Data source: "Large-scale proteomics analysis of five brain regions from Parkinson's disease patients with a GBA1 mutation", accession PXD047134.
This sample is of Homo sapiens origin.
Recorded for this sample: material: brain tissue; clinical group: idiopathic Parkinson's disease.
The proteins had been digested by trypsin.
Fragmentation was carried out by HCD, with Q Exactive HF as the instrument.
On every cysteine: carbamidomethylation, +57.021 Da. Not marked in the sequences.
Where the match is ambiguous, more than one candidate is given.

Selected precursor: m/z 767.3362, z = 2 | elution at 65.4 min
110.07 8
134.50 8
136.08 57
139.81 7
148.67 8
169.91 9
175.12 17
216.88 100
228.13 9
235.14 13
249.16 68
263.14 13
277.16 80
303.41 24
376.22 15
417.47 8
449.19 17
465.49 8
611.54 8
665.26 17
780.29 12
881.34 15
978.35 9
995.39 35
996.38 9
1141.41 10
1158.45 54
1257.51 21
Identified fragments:
mz,ion
175.12,y1 +R
449.19,y3 +NC
665.26,y5 +TD
780.29,y6 +D
881.34,y7 +T
995.39,y8 +N
1158.45,y9 +Y
1257.51,y10 +V
277.16,b2 +LY
376.22,b3 +V
978.35,y8-NH3
1141.41,y9-NH3
249.16,a2
235.14,internal YV-CO
263.14,internal YV
136.08,Y immonium
Candidate: LYVYNTDTDNCR (confidence 99%)
PTMs: only the fixed ones
Mass error: +0.8 ppm
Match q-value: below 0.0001
Order not fixed by the main ion series: L1-Y2, T8-D9, N10-C11